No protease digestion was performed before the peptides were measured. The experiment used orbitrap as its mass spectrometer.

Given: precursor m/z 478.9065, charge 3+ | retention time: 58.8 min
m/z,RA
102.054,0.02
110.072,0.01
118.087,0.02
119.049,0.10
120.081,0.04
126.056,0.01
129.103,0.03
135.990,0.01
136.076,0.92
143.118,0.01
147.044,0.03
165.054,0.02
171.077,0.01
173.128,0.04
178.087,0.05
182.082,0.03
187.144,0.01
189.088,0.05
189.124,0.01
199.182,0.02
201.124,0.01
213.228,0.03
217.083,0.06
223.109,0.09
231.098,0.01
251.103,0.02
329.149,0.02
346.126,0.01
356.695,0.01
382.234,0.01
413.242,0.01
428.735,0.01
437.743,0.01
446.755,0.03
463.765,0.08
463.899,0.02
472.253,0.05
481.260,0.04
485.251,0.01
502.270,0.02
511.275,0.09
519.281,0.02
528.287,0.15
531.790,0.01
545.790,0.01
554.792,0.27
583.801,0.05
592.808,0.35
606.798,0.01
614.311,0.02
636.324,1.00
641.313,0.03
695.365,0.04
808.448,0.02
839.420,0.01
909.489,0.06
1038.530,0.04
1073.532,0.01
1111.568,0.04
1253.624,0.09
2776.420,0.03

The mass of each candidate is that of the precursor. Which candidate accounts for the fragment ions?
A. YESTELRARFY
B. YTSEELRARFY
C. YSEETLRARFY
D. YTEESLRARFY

YSEETLRARFY (C). Matches among the b and y ions: 8 for A, 7 for B, 11 for C and 7 for D.

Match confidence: near certain
Peaks accounted for:
mz,ion
182.082,y1
329.149,y2
485.251,y3
356.695,y5^2
413.242,y6^2
463.765,y7^2
528.287,y8^2
592.808,y9^2
636.324,y10^2
251.103,b2
1253.624,b10
695.365,y5-17
808.448,y6-17
909.489,y7-17
1038.530,y8-17
519.281,y8-18^2
583.801,y9-18^2
223.109,a2
189.088,internal SE-28
217.083,internal SE
231.098,internal ET
346.126,internal SEE
102.054,Imm-E
120.081,Imm-F
136.076,Imm-Y